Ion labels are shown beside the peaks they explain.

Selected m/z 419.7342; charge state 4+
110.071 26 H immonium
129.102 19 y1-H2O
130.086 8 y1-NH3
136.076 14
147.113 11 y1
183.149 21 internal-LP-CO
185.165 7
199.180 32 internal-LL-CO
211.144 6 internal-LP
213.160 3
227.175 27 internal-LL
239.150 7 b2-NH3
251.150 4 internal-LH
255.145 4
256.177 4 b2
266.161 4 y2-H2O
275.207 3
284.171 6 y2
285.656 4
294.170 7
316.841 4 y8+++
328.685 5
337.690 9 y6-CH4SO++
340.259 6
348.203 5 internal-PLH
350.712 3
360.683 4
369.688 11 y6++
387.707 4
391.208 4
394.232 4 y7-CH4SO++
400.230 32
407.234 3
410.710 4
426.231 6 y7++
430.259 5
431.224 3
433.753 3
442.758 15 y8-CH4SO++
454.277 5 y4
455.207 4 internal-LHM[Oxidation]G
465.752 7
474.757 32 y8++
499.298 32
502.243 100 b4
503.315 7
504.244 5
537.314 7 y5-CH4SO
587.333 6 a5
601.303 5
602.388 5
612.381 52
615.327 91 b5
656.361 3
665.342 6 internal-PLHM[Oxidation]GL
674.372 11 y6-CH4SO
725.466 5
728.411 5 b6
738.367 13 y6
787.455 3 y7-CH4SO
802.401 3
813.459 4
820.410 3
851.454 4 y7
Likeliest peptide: VRMDLLPLHM[Oxidation]GLHK 99%
Modified residues: oxidation on M10
Calculated mass: 1674.9062 Da
Mass error: +0.9 ppm
Bond coverage: 9 of 13
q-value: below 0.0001
Protein: Protein-glutamine gamma-glutamyltransferase 2 (TGM2, P21980)
Residues: 650-663
Protein's organism: Homo sapiens
Observed mass: 1674.908 Da

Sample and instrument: organism=Homo sapiens. Recorded for this sample: material: right atrium biopsy; clinical group: mitral valve regurgitation; fraction: 6. Proteins were subjected to digestion with trypsin. The mass spectrometer used was Q Exactive, with HCD as the fragmentation method.